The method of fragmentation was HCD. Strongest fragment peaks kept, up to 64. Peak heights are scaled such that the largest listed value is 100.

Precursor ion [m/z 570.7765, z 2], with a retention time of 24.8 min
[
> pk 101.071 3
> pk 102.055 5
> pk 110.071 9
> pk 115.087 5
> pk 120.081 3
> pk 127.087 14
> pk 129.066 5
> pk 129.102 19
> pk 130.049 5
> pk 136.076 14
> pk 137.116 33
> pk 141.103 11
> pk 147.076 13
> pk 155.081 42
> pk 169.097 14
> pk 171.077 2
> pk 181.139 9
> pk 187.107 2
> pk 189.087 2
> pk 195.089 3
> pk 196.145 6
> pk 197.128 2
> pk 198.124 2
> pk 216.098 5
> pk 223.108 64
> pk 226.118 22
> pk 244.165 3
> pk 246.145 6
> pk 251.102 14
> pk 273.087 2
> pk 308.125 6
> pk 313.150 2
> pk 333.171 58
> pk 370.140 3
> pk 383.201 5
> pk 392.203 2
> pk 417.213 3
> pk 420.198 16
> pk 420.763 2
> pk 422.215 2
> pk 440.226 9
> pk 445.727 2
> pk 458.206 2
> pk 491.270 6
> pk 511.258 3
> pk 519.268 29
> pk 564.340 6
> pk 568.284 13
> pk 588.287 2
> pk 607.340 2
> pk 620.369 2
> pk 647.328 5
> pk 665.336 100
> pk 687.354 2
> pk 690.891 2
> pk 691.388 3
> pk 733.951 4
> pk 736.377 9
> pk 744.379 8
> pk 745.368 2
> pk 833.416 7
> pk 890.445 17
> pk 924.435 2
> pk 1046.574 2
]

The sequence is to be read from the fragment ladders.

Precursor record: m/z 570.7765 | charge 2+ | neutral mass 1139.538 Da.

The y-ion series, read from the C-terminus, with a start of 19.018 (water plus a proton):
y1 147.076: +128.058 = Q
y2 246.145: +99.069 = V
y3 383.201: +137.056 = H
y4 440.226: +57.025 = G
y5 511.258: +71.032 = A
y6 568.284: +57.026 = G
y7 665.336: +97.052 = P
y8 736.377: +71.041 = A
y9 833.416: +97.039 = P
y10 890.445: +57.029 = G
Interval from the last y ion to the full peptide (MH+): 250.10 = a gap consistent with S + Y

b series, read from the N-terminus, beginning at a proton (1.007):
b2 251.102: +250.095 = a gap consistent with S + Y
b3 308.125: +57.023 = G

Result: (250.095 Da)GPAPGAGHVQ, incomplete where a mass is shown.

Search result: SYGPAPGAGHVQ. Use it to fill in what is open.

250.095 = SY (calculated 250.095)
Whole peptide: calculated 1139.536 Da, measured 1139.538.

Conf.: 0.99
Marked peaks: 101.07: Q immonium, 110.07: H immonium, 127.09: internal-GP-CO, 129.07: y1-H2O, 130.05: y1-NH3, 136.08: Y immonium, 141.10: internal-PA-CO, 147.08: y1, 155.08: internal-GP, 169.10: internal-PA, 195.09: internal-GH, 223.11: a2, 226.12: internal-GPA, 246.15: y2, 251.10: b2, 308.13: b3, 333.17: y7(2+), 383.20: y3, 417.21: y9(2+), 420.20: internal-PGAGH, 422.22: y4-H2O, 440.23: y4, 445.73: y10(2+), 458.21: b5-H2O, 511.26: y5, 519.27: internal-PGAGHV, 568.28: y6, 665.34: y7, 736.38: y8, 833.42: y9, 890.45: y10